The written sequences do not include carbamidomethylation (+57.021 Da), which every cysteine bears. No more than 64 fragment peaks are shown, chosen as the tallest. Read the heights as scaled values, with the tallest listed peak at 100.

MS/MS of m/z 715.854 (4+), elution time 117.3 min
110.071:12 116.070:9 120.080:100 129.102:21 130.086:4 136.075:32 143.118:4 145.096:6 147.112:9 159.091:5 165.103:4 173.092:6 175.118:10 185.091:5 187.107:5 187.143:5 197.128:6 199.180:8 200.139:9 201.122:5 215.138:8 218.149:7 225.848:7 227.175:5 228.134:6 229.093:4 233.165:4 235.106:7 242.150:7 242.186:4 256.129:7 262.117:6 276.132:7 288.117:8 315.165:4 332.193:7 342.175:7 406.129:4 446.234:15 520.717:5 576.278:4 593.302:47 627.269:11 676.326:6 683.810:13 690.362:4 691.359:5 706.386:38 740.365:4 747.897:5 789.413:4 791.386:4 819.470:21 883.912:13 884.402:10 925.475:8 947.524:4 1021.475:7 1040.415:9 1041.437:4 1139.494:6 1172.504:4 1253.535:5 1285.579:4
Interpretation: LKM(+15.99)EEYDDVNLLTADFQLLFNNAK 0.99
Mods: oxidation on M3; Elemental formula: C128H198N30O42S; Bonds covered: 15 of 23; Protein: Protein polybromo-1 (PBRM1, Q86U86); Location: 101-124; Protein's organism: Homo sapiens; Observed mass: 2859.387 Da; Order not shown by the fragments: L1-K2, M3-D8, T13-D15
Annotation:
120.080 Imm-F
129.102 y1-H2O
130.086 y1-NH3
136.075 Imm-Y
145.096 internal TA-CO
147.112 y1
173.092 internal TA
187.143 internal LT-CO
197.128 internal LT-H2O
199.180 internal LL-CO
200.139 y2-H2O
201.122 y2-NH3
215.138 internal LT
218.149 y2
227.175 internal LL
228.134 internal NL
229.093 internal NN
242.150 internal QL
242.186 b2
262.117 internal FN
276.132 internal FQ
288.117 internal TAD
315.165 y3-NH3
332.193 y3
406.129 internal M(+15.99)EE
446.234 y4
520.717 b8++
576.278 y5-NH3
593.302 y5
627.269 b10++
683.810 b11++
691.359 y12++
706.386 y6
740.365 b12++
747.897 y13++
819.470 y7
883.912 b15++
947.524 y8
1021.475 b17++
1040.415 b8
1139.494 b9
1253.535 b10

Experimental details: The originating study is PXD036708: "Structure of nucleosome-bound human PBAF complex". Source species: Homo sapiens. PBAF (expressed in Expi293F cells) mixed 1:1 with acetylated nucleosome plus ADP-BeF3, cross-linked with DSS, acetone precipitated, reduced, alkylated, trypsin digested, C18 desalted; EASY-nLC, Q Exactive DDA, pLink2 analysis. Recorded for this sample: strain: Expi293F; material: purified recombinant PBAF complex bound to acetylated nucleosome; treatment: DSS cross-linking with ADP-BeF3. Peptides were produced with trypsin as the protease. MS/MS on Q Exactive, fragmentation by HCD.